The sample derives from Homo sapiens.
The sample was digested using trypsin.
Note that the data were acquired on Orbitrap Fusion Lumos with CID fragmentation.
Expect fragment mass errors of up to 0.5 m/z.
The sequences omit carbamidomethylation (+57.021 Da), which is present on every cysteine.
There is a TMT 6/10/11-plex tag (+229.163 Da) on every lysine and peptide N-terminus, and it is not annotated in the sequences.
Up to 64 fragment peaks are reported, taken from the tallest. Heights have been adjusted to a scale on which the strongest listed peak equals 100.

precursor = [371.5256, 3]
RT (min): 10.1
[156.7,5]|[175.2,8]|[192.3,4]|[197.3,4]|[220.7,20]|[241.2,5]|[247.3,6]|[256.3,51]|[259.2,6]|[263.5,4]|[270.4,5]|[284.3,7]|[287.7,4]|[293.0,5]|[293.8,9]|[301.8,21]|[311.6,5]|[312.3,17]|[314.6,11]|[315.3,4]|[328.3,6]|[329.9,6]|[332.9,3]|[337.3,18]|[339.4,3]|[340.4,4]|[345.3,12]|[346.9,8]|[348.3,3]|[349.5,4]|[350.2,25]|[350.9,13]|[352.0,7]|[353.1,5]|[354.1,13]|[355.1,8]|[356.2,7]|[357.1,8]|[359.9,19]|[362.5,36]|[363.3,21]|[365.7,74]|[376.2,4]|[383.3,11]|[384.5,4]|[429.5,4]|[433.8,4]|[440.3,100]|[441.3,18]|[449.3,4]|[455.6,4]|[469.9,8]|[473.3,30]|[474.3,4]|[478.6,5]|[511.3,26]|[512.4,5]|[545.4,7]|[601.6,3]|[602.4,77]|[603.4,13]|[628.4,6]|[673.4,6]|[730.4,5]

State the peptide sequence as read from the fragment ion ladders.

Since the precursor at m/z 371.5256 has charge 3+, its neutral mass is 1111.555 Da.

y fragments, read from the C-terminus, starting with one water and one proton (19.018):
y1 175.2: +156.2 = R
y2 312.3: +137.1 = H
y3 383.3: +71.0 = A
y4 440.3: +57.0 = G
y5 511.3: +71.0 = A
Spacing between the final y ion and MH+: 601.3 = tentatively W + W, after taking off the terminal +229.16

The b ions, taken from the N-terminus, build up from a proton (1.007):
b1 345.3: +344.3 = D with the terminal +229.16
b2 473.3: +128.0 = Q
b3 602.4: +129.1 = E
b4 673.4: +71.0 = A
b5 730.4: +57.0 = G
Last b ion to MH+ minus water: 364.2 = an unread stretch

With a calculated mass of 1111.557 Da, DQEAGAHR is the matched peptide.

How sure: 99%
Labelled peaks:
y1: 175.2
y2: 312.3
y3: 383.3
y4: 440.3
y4++: 220.7
y5: 511.3
y5++: 256.3
b1: 345.3
b2: 473.3
b3: 602.4
b3++: 301.8
b4: 673.4
b4++: 337.3
b5: 730.4
b7++: 469.9
y3 M+1: 384.5
y4 M+1: 441.3
b2 M+1: 474.3
y5 M+1: 512.4
b3 M+1: 603.4